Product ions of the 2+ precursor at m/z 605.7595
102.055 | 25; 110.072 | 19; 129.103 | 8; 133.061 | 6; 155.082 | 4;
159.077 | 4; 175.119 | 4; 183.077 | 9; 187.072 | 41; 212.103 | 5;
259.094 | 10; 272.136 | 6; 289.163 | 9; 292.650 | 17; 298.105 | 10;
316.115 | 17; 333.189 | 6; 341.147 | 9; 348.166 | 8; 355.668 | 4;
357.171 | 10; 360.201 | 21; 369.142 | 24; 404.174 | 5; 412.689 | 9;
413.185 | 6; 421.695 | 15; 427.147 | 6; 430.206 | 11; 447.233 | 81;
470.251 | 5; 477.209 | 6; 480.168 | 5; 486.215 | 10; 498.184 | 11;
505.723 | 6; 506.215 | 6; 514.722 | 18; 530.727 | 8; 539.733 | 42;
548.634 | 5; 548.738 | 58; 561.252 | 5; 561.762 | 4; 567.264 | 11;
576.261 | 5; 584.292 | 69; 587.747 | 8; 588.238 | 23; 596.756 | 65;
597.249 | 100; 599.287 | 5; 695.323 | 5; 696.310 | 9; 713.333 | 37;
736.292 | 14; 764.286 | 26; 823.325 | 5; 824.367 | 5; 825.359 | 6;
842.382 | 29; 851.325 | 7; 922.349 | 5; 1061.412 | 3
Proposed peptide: (-17.03)-QAGEEEHSARN (0.99)
Precursor neutral mass: 1209.504 Da
Residues the ladder does not order: Q1-A2
Marked peaks: 133.06 [y1], 289.16 [y2], 360.20 [y3], 447.23 [y4], 584.29 [y5], 292.65 [y5++], 713.33 [y6], 357.17 [y6++], 842.38 [y7], 421.70 [y7++], 486.22 [y8++], 514.72 [y9++], 183.08 [b2], 369.14 [b4], 498.18 [b5], 764.29 [b7], 851.33 [b8], 922.35 [b9], 539.73 [b10++], 272.14 [y2-NH3], 430.21 [y4-NH3], 567.26 [y5-NH3], 695.32 [y6-H2O], 696.31 [y6-NH3], 348.17 [y6-H2O++], 824.37 [y7-H2O], 825.36 [y7-NH3], 412.69 [y7-H2O++], 477.21 [y8-H2O++], 505.72 [y9-H2O++], 506.22 [y9-NH3++], 530.73 [b10-H2O++], 155.08 [a2], 212.10 [a3], 341.15 [a4], 736.29 [a7], 823.33 [a8], 596.76 [precursor-H2O++], 597.25 [precursor-NH3++], 159.08 [int. SA], 187.07 [int. GE], 259.09 [int. EE], 298.11 [int. GEE-H2O], 316.12 [int. GEE], 102.06 [imm E], 110.07 [imm H]

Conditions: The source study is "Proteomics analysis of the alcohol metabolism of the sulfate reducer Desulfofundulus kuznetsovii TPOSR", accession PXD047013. Sample organism: Desulfofundulus sp. TPOSR. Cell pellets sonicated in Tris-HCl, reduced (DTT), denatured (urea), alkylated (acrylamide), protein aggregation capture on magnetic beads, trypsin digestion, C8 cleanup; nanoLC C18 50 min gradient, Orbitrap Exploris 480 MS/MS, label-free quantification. For digestion, trypsin was used. Spectra from Orbitrap Exploris 480, fragmentation method HCD.